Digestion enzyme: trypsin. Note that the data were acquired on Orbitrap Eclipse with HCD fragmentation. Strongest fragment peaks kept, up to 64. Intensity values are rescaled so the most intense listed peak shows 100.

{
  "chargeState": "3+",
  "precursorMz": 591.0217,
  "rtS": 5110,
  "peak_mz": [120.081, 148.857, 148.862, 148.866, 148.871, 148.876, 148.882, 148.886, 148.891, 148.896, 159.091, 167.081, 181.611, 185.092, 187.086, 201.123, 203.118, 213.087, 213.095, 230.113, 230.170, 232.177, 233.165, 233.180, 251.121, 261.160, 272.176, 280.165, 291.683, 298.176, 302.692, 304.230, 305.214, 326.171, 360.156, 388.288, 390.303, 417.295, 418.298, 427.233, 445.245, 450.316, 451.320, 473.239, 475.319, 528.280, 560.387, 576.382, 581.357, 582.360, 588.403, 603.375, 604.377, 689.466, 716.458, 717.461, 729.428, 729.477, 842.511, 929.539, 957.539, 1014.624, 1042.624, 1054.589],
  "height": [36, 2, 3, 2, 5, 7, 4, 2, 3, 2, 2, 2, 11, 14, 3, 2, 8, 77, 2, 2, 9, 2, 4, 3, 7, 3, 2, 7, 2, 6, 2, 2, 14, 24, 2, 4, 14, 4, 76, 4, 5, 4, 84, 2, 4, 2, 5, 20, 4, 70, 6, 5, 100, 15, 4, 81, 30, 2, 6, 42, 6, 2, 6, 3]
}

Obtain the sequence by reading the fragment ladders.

The precursor's neutral mass is 1770.043 Da, given m/z 591.0217 and charge 3+.

y ions: C-terminus first, starting mass water plus a proton (19.018):
y1 451.320: +432.302 = K(+304.21)
y2 582.360: +131.040 = M
y3 729.428: +147.068 = F
y4 842.511: +113.083 = L/I
y5 957.539: +115.028 = D
y6 1054.589: +97.050 = P
From the last y ion to the whole peptide (MH+): 716.46 = residues not identified by this step

b ladder, starting at 1.007 for a proton, read from the N-terminus:
b1 418.298: +417.291 = L/I with the terminal +304.21
b2 604.377: +186.079 = W
b3 717.461: +113.084 = L/I
b5 929.539: +212.078 = maybe D + P; order not shown
b6 1042.624: +113.085 = L/I
Remaining mass between the last b ion and MH+ - H2O: 710.42 = residues not identified by this step

The peptide [TMTpro]-LWIPDLFMK[TMTpro] is the match, with a theoretical mass of 1770.040 Da. These steps cannot tell L from I.

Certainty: 99%
Peak assignments: y1 = 451.320, y2 = 582.360, y2++ = 291.683, y3 = 729.428, y4 = 842.511, y5 = 957.539, y6 = 1054.589, b1 = 418.298, b2 = 604.377, b3 = 717.461, b5 = 929.539, b6 = 1042.624, a1 = 390.303, a2 = 576.382, a3 = 689.466, a6 = 1014.624, int(PD-CO) = 185.092, int(PD) = 213.087, int(LF-CO) = 233.165, int(LF) = 261.160, int(IPD) = 326.171, int(PDLF) = 473.239, immonium F = 120.081, immonium W = 159.091, cleaved tag = 305.214